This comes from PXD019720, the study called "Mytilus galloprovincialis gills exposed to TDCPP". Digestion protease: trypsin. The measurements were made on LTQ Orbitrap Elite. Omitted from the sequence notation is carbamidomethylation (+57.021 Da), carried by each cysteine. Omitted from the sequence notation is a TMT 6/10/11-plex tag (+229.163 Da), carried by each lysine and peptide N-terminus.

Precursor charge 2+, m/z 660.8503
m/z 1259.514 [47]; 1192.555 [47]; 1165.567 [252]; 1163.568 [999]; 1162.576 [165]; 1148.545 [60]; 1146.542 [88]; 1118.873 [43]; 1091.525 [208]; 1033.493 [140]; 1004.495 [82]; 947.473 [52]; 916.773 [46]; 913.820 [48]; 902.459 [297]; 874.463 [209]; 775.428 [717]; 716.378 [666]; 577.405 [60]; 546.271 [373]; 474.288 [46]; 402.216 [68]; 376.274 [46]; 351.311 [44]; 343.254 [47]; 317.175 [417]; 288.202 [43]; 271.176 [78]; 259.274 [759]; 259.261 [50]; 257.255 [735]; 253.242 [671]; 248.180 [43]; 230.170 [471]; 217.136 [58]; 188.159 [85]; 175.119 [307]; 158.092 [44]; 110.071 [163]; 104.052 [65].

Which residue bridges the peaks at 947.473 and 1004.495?
Gap of 57.022 observed, consistent with residue mass 57.021 for glycine (G).

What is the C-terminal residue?
Arginine, i.e. R.

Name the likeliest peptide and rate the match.
SGGDLGWMIR
Reliability: 99%
Other contenders: n/a

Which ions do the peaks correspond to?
{"104.052": "immonium M", "158.092": "y1-NH3", "175.119": "y1", "230.170": "whole tag", "271.176": "y2-NH3", "288.202": "y2", "402.216": "y3-NH3", "546.271": "b4", "716.378": "b6", "775.428": "y6", "874.463": "a7", "902.459": "b7", "947.473": "y8", "1004.495": "y9", "1033.493": "b8"}